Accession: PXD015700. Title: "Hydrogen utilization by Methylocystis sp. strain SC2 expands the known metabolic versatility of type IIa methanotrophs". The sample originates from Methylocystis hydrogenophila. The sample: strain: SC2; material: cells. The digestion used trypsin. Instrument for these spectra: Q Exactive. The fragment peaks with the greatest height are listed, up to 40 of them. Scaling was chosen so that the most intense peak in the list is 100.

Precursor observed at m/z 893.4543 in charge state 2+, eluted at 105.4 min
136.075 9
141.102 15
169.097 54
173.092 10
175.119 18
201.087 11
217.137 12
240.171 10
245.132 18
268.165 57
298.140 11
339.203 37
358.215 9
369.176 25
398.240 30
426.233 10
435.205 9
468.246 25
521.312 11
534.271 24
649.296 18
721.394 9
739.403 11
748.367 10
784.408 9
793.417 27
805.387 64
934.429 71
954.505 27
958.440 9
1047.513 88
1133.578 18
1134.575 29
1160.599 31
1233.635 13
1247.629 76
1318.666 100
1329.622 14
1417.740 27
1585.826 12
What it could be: {"AEPAVASLLEGVDVMER": "99%"}
Formula: C76H128N20O27S
Calculated mass: 1784.8978 Da
Explained intensity: 80%
Bond coverage: 14 of 16
From protein: Protein GrpE (grpE, A0A3G8M1I1)
Observed mass: 1784.894 Da
Residues the ladder does not order: A1-E2, M15-E16
Fragment assignments:
m/z 141.102: internal PA-CO
m/z 169.097: internal PA
m/z 173.092: a2
m/z 175.119: y1
m/z 201.087: b2
m/z 268.165: internal PAV
m/z 298.140: b3
m/z 339.203: internal PAVA
m/z 369.176: b4
m/z 426.233: internal PAVAS
m/z 435.205: y3
m/z 468.246: b5
m/z 534.271: y4
m/z 649.296: y5
m/z 721.394: b8-H2O
m/z 739.403: b8
m/z 748.367: y6
m/z 784.408: y15-H2O^2+
m/z 793.417: y15^2+
m/z 805.387: y7
m/z 934.429: y8
m/z 1047.513: y9
m/z 1160.599: y10
m/z 1247.629: y11
m/z 1318.666: y12
m/z 1417.740: y13
m/z 1585.826: y15